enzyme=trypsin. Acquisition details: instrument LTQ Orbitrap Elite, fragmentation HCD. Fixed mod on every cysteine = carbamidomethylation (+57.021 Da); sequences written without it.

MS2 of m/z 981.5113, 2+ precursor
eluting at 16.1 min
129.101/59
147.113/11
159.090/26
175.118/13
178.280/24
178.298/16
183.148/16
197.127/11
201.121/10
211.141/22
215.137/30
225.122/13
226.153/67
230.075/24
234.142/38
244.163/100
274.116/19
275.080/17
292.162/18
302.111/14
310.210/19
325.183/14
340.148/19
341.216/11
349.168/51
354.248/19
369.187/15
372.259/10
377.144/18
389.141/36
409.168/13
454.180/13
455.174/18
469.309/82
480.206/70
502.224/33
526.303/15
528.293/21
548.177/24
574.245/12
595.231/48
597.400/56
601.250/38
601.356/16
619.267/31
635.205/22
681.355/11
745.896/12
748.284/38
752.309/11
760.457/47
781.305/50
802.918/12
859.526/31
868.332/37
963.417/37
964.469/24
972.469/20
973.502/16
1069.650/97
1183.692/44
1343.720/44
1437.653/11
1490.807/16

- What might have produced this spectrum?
  ELDNFCNPIVYKPKPK
Confidence in the match: very strong

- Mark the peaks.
  y1-H2O 129.10
y1 147.11
a2 215.14
b2-H2O 225.12
y2-H2O 226.15
y2 244.16
internal-PIV 310.21
internal-NPI 325.18
b3-H2O 340.15
y3-H2O 354.25
y3 372.26
internal-DNF 377.14
b4-H2O 454.18
b4-NH3 455.17
y4 469.31
y5 597.40
b5-H2O 601.25
b5 619.27
y12++ 745.90
y6 760.46
y13++ 802.92
y7 859.53
y9 1069.65
y10 1183.69
y11 1343.72
y12 1490.81

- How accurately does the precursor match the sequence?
  The mass error is 0.0 ppm, as the calculated m/z is 981.5113.

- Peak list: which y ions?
  y1, y2, y3, y4, y5, y6, y7, y9, y10, y11, y12 and y13.